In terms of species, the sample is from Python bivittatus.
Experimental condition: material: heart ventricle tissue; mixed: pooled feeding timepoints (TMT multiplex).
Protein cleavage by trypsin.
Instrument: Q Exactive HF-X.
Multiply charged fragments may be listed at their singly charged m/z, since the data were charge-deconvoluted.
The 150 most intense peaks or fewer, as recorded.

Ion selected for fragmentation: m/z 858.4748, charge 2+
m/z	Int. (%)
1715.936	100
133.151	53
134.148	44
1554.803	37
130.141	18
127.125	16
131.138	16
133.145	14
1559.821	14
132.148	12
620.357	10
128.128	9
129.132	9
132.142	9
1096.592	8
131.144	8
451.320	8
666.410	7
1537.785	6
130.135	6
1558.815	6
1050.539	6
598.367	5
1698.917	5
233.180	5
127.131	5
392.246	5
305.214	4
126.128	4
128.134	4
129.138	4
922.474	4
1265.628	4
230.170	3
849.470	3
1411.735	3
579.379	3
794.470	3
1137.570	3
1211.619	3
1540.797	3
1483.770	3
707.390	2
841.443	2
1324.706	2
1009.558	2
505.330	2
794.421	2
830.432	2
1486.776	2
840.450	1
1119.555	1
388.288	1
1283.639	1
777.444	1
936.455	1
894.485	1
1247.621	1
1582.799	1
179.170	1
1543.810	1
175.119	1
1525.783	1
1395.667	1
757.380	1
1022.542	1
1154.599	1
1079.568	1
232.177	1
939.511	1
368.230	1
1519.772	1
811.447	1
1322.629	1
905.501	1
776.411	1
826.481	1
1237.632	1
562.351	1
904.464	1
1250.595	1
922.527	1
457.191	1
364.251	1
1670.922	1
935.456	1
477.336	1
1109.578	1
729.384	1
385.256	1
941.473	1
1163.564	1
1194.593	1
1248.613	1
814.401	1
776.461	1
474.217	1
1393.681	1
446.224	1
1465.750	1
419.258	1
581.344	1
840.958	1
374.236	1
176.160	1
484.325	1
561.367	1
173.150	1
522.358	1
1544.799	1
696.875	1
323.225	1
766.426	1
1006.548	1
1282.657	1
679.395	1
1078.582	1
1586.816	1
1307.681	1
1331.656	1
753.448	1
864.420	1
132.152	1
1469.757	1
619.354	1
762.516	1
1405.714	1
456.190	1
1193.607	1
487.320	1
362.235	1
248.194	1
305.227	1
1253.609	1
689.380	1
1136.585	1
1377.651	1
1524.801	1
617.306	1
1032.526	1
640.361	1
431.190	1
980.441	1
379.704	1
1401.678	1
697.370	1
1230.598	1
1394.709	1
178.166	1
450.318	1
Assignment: [TMTpro]-SDISSQSQQK[TMTpro]
Est. probability: 0.35
Competing matches: [TMTpro]-SDISSSQQQK[TMTpro] (prob. 0.25); [TMTpro]-SIDSSSQQQK[TMTpro] (prob. 0.10); something unlisted (prob. 0.30)
Peak assignments under the best match: 451.320 is y1 | 579.379 is y2 | 794.470 is y4 | 922.527 is y5 | 1009.558 is y6 | 1096.592 is y7 | 1324.706 is y9 | 392.246 is b1 | 620.357 is b3 | 707.390 is b4 | 794.421 is b5 | 922.474 is b6 | 1137.570 is b8 | 1265.628 is b9 | 561.367 is y2-H2O | 562.351 is y2-NH3 | 776.461 is y4-H2O | 777.444 is y4-NH3 | 905.501 is y5-NH3 | 1078.582 is y7-H2O | 1079.568 is y7-NH3 | 1307.681 is y9-NH3 | 689.380 is b4-H2O | 776.411 is b5-H2O | 904.464 is b6-H2O | 1119.555 is b8-H2O | 1247.621 is b9-H2O | 364.251 is a1 | 679.395 is a4 | 766.426 is a5 | 894.485 is a6 | 1109.578 is a8 | 1237.632 is a9 | 849.470 is parent-H2O^2+ | 1715.936 is parent | 431.190 is SQSQ internal | 305.214 is tag ion | 126.128 is reporter | 127.125 is reporter | 127.131 is reporter | 128.128 is reporter | 128.134 is reporter | 129.132 is reporter | 129.138 is reporter | 130.135 is reporter | 130.141 is reporter | 131.138 is reporter | 131.144 is reporter | 132.142 is reporter | 132.148 is reporter | 132.152 is reporter | 133.145 is reporter | 133.151 is reporter | 134.148 is reporter